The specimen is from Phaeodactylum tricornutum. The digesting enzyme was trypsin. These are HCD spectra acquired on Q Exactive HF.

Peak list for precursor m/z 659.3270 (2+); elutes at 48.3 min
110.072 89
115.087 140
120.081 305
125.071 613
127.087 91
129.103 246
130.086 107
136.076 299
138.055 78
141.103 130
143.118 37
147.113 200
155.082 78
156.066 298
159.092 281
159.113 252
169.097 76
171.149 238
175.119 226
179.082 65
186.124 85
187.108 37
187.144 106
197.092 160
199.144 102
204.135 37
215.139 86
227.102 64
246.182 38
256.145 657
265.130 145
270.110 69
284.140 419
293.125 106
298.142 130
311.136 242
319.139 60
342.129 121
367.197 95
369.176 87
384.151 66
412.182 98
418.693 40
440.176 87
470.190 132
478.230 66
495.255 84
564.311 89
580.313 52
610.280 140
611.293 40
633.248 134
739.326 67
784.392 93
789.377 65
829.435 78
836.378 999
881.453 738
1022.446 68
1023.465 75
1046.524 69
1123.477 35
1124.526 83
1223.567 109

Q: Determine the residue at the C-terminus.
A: Lysine, i.e. K.

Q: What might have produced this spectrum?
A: VVPWPEDQYGK
P(correct): 99%

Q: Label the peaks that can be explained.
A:
| m/z | ion |
|---|---|
| 129.103 | y1-H2O+ |
| 130.086 | y1-NH3+ |
| 136.076 | immonium Y |
| 147.113 | y1+ |
| 159.092 | immonium W |
| 171.149 | a2+ |
| 186.124 | y2-H2O+ |
| 187.108 | y2-NH3+ |
| 199.144 | b2+ |
| 204.135 | y2+ |
| 342.129 | int. PED |
| 367.197 | y3+ |
| 418.693 | y7++ |
| 470.190 | int. PEDQ |
| 478.230 | y4-NH3+ |
| 495.255 | y4+ |
| 610.280 | y5+ |
| 633.248 | int. PEDQY |
| 739.326 | y6+ |
| 836.378 | y7+ |